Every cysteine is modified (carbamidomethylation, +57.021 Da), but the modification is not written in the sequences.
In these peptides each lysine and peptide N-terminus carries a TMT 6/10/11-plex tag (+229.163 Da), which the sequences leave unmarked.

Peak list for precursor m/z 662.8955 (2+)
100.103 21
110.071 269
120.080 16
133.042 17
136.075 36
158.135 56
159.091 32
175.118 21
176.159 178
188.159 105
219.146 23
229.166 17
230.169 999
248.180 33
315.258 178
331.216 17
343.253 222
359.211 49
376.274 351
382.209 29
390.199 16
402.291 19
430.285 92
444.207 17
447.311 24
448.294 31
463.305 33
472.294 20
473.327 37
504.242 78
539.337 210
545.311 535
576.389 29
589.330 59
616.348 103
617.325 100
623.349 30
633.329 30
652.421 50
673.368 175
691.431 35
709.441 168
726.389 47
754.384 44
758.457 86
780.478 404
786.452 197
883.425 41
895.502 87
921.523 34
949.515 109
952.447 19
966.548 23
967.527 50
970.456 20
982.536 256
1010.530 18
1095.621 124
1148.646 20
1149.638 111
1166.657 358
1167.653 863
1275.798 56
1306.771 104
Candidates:
#1 LSDAGLYK	90%
#2 LSDAGIYK	10%
Modified residues: only the fixed ones
Molecular formula: C55[13C]8H103N11[15N]2O17
Monoisotopic mass: 1323.7804 Da
Precursor mass error: -3.0 ppm
Bonds covered: 7 of 7
Residues whose order the peaks leave open: none
Fragment matches for the leading candidate: y1 376.274, y2 539.337, y3 652.421, y4 709.441, y5 780.478, y6 895.502, y7 982.536, b1 343.253, b2 430.285, b3 545.311, b4 616.348, b5 673.368, b6 786.452, b7 949.515, y4-H2O 691.431, a1 315.258, a2 402.291, a6 758.457, a7 921.523, imm. Y 136.075, intact tag 230.169

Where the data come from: The sample under study is from Nematostella vectensis. The protease used was trypsin. Spectra were acquired on Q Exactive.